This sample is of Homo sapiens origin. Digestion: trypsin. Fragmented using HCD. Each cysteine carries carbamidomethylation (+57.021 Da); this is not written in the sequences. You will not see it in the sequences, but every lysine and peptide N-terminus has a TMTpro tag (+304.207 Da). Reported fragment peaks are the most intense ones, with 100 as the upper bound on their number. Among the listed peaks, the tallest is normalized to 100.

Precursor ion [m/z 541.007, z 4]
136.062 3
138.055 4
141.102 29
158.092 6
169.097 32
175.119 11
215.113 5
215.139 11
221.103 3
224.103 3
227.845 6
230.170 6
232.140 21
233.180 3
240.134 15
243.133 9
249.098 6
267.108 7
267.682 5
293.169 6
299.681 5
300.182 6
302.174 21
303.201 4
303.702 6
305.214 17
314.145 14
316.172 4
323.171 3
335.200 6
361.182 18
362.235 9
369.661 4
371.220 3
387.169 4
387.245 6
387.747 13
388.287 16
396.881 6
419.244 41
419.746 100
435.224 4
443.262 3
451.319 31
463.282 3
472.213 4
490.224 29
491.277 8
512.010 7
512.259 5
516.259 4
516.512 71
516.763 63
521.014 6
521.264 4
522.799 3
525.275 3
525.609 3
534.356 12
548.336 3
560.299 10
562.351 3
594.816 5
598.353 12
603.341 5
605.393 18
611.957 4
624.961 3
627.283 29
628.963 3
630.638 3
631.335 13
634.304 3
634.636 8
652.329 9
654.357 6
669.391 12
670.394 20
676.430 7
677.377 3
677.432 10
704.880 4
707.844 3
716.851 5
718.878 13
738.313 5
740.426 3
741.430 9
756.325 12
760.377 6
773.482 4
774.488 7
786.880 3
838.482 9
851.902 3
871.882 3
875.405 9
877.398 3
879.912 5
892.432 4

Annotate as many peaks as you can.
| m/z | ion |
|---|---|
| 175.119 | y1 |
| 232.140 | y2 |
| 361.182 | y3 |
| 490.224 | y4 |
| 627.283 | y5 |
| 314.145 | y5^2 |
| 756.325 | y6 |
| 594.816 | y7^2 |
| 396.881 | y7^3 |
| 652.329 | y8^2 |
| 435.224 | y8^3 |
| 716.851 | y9^2 |
| 362.235 | b1 |
| 491.277 | b2 |
| 158.092 | y1-NH3 |
| 215.113 | y2-NH3 |
| 472.213 | y4-H2O |
| 738.313 | y6-H2O |
| 369.661 | y6-H2O^2 |
| 707.844 | y9-H2O^2 |
| 786.880 | y11-H3PO4^2 |
| 560.299 | b3-H3PO4 |
| 631.335 | b4-H3PO4 |
| 760.377 | b5-H3PO4 |
| 875.405 | b6-H3PO4 |
| 654.357 | b7-H3PO4^2 |
| 718.878 | b8-H3PO4^2 |
| 463.282 | a2 |
| 516.512 | precursor-H3PO4^4 |
| 677.377 | int EDK |
| 305.214 | cleaved tag |
| 516.763 | precursor-H3PO4^4+i |

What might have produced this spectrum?
GES[Phospho]AEDKEHEEGR, near certain

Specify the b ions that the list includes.
b1 and b2.